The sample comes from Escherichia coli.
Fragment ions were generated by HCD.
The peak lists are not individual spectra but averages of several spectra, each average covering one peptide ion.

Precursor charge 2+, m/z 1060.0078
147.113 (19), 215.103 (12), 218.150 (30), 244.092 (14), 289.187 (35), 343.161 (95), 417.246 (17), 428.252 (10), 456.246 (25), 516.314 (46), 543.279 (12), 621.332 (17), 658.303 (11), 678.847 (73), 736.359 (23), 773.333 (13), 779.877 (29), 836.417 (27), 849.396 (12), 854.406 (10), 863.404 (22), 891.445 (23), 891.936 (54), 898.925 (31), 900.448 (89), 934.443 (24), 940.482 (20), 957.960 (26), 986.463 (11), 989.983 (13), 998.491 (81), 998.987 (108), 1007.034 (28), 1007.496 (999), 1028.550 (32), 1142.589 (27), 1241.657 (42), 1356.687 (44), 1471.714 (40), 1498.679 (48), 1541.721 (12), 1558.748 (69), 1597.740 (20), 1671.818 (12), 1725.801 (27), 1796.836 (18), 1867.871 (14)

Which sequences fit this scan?
VDQLSNDVNAM(ox)R(ac)SDVQAAK
Probability: 0.98
Close rivals: none

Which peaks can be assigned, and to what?
y1: 147.11
y2: 218.15
y3: 289.19
y4: 417.25
y5: 516.31
b2: 215.10
b3: 343.16
b4: 456.25
b5: 543.28
a4: 428.25

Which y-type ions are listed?
y1, y2, y3, y4 and y5.

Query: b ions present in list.
b2, b3, b4 and b5.